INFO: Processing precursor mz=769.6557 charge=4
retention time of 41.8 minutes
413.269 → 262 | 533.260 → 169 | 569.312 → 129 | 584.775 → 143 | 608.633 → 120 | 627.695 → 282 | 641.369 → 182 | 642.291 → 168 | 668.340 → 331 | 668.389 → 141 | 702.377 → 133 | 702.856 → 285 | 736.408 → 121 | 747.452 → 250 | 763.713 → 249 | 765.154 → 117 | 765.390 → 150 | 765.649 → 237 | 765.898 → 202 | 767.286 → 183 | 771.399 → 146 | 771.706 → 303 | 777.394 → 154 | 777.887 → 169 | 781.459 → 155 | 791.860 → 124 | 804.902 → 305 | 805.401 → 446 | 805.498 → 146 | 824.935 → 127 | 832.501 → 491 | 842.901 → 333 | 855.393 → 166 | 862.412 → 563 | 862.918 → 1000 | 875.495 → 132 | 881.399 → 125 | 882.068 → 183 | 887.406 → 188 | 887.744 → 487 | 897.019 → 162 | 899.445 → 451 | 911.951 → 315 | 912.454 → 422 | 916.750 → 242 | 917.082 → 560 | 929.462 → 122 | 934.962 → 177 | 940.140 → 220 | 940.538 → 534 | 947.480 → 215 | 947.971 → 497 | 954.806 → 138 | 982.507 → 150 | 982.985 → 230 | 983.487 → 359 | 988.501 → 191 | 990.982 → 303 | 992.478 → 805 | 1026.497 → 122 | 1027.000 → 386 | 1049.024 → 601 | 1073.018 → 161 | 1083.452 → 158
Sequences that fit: {"TGFSHFFN(deam)GSISEGLVNHAVRPVITFKI": "50%"}
Peak labels:
y_13 2+: 747.45
y_15 2+: 832.50
y_16 2+: 897.02
y_17 2+: 940.54
b_10: 1083.45
b_12 2+: 642.29
b_15 2+: 791.86
prec-H2O 4+: 765.15
prec-NH3 4+: 765.39

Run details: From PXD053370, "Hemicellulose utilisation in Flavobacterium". The sample was prepared from Flavobacterium sp. F52. Sample conditions: strain: DSM2064 (UW101); material: whole cells; medium: minimal A medium with glucose. Enzyme used for proteolysis: trypsin. Recorded on Orbitrap Fusion.